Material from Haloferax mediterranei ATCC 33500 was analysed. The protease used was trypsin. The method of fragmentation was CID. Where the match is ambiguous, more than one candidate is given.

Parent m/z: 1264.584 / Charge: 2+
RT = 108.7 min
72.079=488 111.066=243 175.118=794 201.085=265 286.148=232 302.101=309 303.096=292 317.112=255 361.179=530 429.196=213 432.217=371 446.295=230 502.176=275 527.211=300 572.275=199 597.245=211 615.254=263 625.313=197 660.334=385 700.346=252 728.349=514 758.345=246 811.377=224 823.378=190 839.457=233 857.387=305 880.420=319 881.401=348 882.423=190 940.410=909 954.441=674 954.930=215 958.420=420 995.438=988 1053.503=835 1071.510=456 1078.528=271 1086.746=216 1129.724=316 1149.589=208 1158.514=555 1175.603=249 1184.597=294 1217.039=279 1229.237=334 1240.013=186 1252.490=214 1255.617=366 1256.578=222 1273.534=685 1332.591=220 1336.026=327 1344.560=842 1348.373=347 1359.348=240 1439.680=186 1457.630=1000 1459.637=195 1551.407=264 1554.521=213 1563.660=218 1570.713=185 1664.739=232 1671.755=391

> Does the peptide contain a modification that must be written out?
The answer is no.

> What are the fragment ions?
72.079 [V immonium]; 175.118 [y1]; 201.085 [b2]; 286.148 [y2-H2O]; 361.179 [y3]; 432.217 [y4]; 502.176 [b5]; 597.245 [b6-H2O]; 615.254 [b6]; 660.334 [y6]; 700.346 [a7]; 728.349 [b7]; 823.378 [y7]; 857.387 [b8]; 880.420 [y8]; 940.410 [b9-H2O]; 958.420 [b9]; 995.438 [y9]; 1053.503 [b10-H2O]; 1071.510 [b10]; 1158.514 [y10]; 1184.597 [b11]; 1255.617 [b12]; 1273.534 [y11]; 1344.560 [y12]; 1457.630 [y13]; 1570.713 [y14]; 1671.755 [y15]

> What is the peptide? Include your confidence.
1. AEDADLLETILADYDGYEVAGER (99%)

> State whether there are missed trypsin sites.
It has none.

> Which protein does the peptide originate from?
A-type ATP synthase subunit E (atpE, I3R1C8), residues 128 to 150.

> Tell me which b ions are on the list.
b2, b5, b6, b7, b8, b9, b10, b11 and b12.

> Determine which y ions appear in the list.
y1, y3, y4, y6, y7, y8, y9, y10, y11, y12, y13, y14 and y15.